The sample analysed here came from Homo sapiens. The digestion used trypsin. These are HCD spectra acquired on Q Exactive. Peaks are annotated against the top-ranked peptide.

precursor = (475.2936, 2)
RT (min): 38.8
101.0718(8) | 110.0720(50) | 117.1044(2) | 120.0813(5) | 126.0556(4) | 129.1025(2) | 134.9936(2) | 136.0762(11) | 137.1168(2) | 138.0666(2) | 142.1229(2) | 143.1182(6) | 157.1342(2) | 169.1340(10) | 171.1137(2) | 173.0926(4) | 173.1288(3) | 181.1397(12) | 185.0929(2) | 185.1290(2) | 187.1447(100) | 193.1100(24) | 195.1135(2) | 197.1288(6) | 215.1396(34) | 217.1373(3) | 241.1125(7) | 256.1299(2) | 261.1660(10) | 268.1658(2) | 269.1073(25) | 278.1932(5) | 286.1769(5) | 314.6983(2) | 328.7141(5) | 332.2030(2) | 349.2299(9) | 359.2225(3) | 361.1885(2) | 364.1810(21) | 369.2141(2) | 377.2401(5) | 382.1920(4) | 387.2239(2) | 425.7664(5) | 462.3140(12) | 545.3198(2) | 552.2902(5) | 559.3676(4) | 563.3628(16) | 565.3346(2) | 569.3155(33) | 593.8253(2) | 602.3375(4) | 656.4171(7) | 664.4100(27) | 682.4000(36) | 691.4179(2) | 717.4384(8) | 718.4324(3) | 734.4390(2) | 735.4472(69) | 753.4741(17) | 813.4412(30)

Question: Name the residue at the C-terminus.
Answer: Arginine (R)

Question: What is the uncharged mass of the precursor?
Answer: It is 948.573 Da, since (m/z − 1.00728) × 2 gives that value.

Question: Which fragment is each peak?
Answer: int(LA-CO) (157.1342); int(AT) (173.0926); y1+ (181.1397); int(LA) (185.1290); a2+ (187.1447); b2-H2O+ (197.1288); b2+ (215.1396); y2-NH3+ (261.1660); b3-H2O+ (268.1658); y2+ (278.1932); b3+ (286.1769); y3-NH3+ (332.2030); y3+ (349.2299); y7-H2O++ (359.2225); b4-H2O+ (369.2141); b4+ (387.2239); y4+ (462.3140); y5+ (563.3628); y6+ (664.4100); y7-H2O+ (717.4384); y7+ (735.4472)

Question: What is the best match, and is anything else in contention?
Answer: TLATTLAPR(+6)
Est. probability: 99%

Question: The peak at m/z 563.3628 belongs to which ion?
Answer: The peak at m/z 563.3628 is the ion y5+, which here means the last 5 residues (TLAPR), charge 1+.